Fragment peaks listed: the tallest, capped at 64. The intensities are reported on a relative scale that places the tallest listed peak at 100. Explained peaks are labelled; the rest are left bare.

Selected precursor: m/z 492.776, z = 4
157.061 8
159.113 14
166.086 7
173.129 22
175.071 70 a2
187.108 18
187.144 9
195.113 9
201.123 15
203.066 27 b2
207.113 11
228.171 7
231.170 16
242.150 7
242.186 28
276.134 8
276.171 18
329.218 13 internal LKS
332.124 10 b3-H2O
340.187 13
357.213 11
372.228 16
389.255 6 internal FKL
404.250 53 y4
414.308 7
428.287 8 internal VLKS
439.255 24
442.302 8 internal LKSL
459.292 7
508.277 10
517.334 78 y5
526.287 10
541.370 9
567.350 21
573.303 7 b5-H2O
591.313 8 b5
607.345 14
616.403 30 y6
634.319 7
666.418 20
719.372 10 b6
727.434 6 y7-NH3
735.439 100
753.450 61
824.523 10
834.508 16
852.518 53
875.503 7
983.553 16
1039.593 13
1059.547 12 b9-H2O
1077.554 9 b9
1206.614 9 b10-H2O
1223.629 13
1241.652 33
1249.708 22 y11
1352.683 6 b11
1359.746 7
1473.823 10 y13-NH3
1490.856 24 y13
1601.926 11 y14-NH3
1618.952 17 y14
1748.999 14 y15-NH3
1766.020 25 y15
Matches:
- DSFKLQTKEFQVLKSLG 99%
Formula: C90H146N22O27; Theoretical neutral mass: 1967.0728 Da; Explained intensity: 42%; Bond coverage: 9 of 16; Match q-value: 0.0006; Residues the ladder does not order: D1-S2, T7-E9, F10-Q11, K14-G17
Probable co-eluting peptide: KVPEIVSVL/2 at m/z 492.31, with 228.171: b2, 231.170: y2, 567.350: b5, 666.418: b6, 753.450: b7, 852.518: b8

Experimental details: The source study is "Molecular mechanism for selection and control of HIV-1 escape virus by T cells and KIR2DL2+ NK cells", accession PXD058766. Species in the dataset: Homo sapiens and Human immunodeficiency virus 1. Sample details: strain: CD4.221-C*12:02; material: B lymphoblastoid cells; treatment: HIV-1 NL4-3 PolV472A infection; genotype: virus Pol V472A mutant; time: 3 days post infection; extract: HLA class I peptides (W6/32 immunoprecipitation); fraction: even fraction pool. Undigested sample; no protease applied. The mass spectrometer was Q Exactive HF.